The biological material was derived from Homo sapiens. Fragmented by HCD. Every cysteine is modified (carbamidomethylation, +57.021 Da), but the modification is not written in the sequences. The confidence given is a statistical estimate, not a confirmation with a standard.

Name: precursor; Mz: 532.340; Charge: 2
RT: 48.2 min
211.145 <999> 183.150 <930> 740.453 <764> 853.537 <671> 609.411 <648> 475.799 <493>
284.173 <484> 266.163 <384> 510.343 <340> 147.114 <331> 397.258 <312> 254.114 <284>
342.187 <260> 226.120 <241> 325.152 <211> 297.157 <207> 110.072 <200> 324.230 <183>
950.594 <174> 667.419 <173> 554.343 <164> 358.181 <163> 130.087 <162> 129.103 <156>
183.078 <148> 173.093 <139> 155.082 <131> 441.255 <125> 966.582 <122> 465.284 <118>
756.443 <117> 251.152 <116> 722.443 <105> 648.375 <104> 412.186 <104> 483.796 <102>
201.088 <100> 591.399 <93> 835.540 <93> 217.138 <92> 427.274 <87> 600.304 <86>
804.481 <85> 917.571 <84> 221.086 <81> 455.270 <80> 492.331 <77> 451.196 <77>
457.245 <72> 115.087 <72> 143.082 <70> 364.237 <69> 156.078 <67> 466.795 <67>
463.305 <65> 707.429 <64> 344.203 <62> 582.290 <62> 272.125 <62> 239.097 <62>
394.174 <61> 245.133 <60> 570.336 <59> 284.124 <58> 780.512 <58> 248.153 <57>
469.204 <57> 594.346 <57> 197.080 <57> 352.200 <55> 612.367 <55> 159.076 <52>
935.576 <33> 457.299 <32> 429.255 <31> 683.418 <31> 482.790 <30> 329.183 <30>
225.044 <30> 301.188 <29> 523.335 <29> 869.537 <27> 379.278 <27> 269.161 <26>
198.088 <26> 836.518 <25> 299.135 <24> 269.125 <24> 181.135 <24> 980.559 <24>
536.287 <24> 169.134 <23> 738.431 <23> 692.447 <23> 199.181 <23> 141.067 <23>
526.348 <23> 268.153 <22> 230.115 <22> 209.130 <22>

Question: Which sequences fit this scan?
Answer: {"LPLMVIIHK": "99%"}

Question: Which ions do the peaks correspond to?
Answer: 110.072 [imm. H]; 129.103 [y1-H2O]; 130.087 [y1-NH3]; 147.114 [y1]; 183.150 [a2]; 211.145 [b2]; 217.138 [int LM-CO]; 245.133 [int LM]; 251.152 [int IH]; 266.163 [y2-H2O]; 284.173 [y2]; 324.230 [b3]; 342.187 [int PLM]; 344.203 [int LMV]; 364.237 [int IIH]; 397.258 [y3]; 427.274 [y7^2]; 441.255 [int PLMV]; 455.270 [b4]; 463.305 [int VIIH]; 475.799 [y8^2]; 492.331 [y4-H2O]; 510.343 [y4]; 523.335 [parent-H2O^2]; 526.348 [a5]; 554.343 [b5]; 609.411 [y5]; 667.419 [b6]; 740.453 [y6]; 780.512 [b7]; 836.518 [y7-NH3]; 853.537 [y7]; 917.571 [b8]; 950.594 [y8]